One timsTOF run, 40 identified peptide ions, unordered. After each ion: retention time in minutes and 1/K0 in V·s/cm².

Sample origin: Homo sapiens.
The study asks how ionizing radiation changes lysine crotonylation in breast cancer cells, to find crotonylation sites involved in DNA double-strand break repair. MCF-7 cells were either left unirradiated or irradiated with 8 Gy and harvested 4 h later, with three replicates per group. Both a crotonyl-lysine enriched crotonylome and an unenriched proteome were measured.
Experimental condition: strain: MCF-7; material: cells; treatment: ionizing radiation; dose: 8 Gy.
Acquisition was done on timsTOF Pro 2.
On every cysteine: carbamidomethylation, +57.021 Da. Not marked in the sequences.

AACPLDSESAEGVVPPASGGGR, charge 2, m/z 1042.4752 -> 1/K0 1.177, RT 30.4 min
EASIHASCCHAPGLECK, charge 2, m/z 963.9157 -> 1/K0 1.147, RT 7.9 min
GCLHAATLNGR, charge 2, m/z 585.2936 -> 1/K0 0.907, RT 6.1 min
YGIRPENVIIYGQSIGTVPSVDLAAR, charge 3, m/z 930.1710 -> 1/K0 1.009, RT 68.6 min
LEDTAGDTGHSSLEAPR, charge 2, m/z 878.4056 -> 1/K0 1.099, RT 10.6 min
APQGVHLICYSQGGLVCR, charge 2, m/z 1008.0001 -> 1/K0 1.191, RT 35.0 min
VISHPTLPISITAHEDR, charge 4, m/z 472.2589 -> 1/K0 0.853, RT 32.1 min
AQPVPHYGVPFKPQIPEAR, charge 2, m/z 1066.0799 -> 1/K0 1.231, RT 36.7 min
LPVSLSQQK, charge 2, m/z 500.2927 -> 1/K0 0.847, RT 16.2 min
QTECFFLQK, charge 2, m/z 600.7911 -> 1/K0 0.929, RT 29.4 min
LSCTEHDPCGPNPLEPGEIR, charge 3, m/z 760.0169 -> 1/K0 0.903, RT 27.4 min
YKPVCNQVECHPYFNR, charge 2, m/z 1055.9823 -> 1/K0 1.191, RT 14.8 min
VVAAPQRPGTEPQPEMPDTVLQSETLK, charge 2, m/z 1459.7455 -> 1/K0 1.354, RT 43.9 min
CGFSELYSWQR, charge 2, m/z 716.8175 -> 1/K0 0.992, RT 46.7 min
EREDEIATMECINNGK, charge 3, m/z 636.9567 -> 1/K0 0.923, RT 22.0 min
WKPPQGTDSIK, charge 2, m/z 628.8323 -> 1/K0 0.961, RT 12.3 min
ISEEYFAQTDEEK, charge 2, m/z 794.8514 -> 1/K0 1.048, RT 23.4 min
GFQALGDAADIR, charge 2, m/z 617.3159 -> 1/K0 0.967, RT 35.4 min
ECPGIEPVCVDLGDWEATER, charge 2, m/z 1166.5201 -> 1/K0 1.251, RT 65.9 min
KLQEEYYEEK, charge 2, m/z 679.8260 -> 1/K0 1.011, RT 7.1 min
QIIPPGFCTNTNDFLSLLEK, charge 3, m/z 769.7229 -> 1/K0 0.958, RT 82.6 min
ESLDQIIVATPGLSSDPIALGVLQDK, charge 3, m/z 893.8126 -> 1/K0 0.977, RT 83.0 min
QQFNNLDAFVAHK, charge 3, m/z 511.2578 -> 1/K0 0.819, RT 32.3 min
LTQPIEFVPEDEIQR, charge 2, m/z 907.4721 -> 1/K0 1.120, RT 52.3 min
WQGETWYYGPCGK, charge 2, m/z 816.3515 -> 1/K0 1.038, RT 38.6 min
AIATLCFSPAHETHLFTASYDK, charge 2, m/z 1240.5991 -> 1/K0 1.353, RT 49.4 min
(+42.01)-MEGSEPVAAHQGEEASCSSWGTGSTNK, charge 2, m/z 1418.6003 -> 1/K0 1.316, RT 29.2 min
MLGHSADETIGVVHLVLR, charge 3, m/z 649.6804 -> 1/K0 0.963, RT 51.4 min
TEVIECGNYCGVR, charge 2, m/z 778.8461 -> 1/K0 1.021, RT 19.9 min
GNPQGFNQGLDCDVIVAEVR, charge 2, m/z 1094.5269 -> 1/K0 1.216, RT 53.6 min
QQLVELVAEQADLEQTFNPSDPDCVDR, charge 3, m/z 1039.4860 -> 1/K0 1.048, RT 76.1 min
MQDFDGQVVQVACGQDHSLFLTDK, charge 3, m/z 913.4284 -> 1/K0 1.087, RT 57.8 min
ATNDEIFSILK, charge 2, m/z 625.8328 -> 1/K0 0.949, RT 56.9 min
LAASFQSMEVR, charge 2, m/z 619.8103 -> 1/K0 0.908, RT 31.3 min
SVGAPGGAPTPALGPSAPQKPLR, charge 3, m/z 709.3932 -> 1/K0 0.999, RT 27.1 min
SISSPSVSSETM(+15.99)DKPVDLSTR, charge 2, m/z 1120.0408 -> 1/K0 1.221, RT 24.8 min
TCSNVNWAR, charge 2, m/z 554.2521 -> 1/K0 0.868, RT 8.5 min
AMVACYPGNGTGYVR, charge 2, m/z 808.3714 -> 1/K0 1.052, RT 26.3 min
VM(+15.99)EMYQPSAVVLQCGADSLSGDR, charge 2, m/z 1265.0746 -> 1/K0 1.317, RT 54.4 min
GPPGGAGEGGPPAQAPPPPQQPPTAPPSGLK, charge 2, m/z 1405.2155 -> 1/K0 1.348, RT 32.0 min